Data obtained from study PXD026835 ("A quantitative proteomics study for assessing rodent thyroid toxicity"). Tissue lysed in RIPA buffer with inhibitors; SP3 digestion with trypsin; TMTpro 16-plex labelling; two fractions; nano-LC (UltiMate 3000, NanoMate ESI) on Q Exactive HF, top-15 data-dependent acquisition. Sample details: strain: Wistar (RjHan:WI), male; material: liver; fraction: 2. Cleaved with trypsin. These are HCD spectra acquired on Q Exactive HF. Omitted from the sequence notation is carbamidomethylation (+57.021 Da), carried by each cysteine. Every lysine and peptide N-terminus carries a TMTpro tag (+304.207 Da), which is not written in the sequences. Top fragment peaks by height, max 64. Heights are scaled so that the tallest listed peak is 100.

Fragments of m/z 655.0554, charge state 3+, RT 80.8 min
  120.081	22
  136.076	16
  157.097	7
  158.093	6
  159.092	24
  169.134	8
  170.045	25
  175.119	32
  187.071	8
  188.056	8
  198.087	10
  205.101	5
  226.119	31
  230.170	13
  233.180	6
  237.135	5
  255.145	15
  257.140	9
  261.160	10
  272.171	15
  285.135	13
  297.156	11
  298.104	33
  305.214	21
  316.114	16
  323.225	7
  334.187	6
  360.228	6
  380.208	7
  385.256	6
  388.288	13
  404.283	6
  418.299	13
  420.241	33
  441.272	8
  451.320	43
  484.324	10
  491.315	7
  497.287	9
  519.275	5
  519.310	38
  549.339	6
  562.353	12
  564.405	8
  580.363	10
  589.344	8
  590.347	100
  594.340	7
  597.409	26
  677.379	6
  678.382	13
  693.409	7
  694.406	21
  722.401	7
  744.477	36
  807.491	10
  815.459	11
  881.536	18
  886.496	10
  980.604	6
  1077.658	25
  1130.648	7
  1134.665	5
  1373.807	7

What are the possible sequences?
DVAPQAPVHFLVIPR (secure)

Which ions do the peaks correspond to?
| m/z | ion |
|---|---|
| 120.08 | F immonium |
| 158.09 | y1-NH3 |
| 175.12 | y1 |
| 226.12 | int(PQ) |
| 237.14 | int(VH) |
| 255.15 | y2-NH3 |
| 257.14 | int(HF-CO) |
| 261.16 | int(FL) |
| 272.17 | y2 |
| 285.14 | int(HF) |
| 297.16 | int(APQ) |
| 305.21 | cleaved tag |
| 334.19 | int(PVH) |
| 360.23 | int(FLV) |
| 385.26 | y3 |
| 420.24 | b1 |
| 441.27 | y7++ |
| 484.32 | y4 |
| 491.32 | a2 |
| 497.29 | int(VHFL) |
| 519.31 | b2 |
| 562.35 | a3 |
| 590.35 | b3 |
| 594.34 | int(PVHFL) |
| 597.41 | y5 |
| 693.41 | int(PVHFLV) |
| 744.48 | y6 |
| 815.46 | b5 |
| 881.54 | y7 |
| 886.50 | b6 |
| 980.60 | y8 |
| 1077.66 | y9 |
| 1373.81 | y12 |

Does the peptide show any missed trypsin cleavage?
None.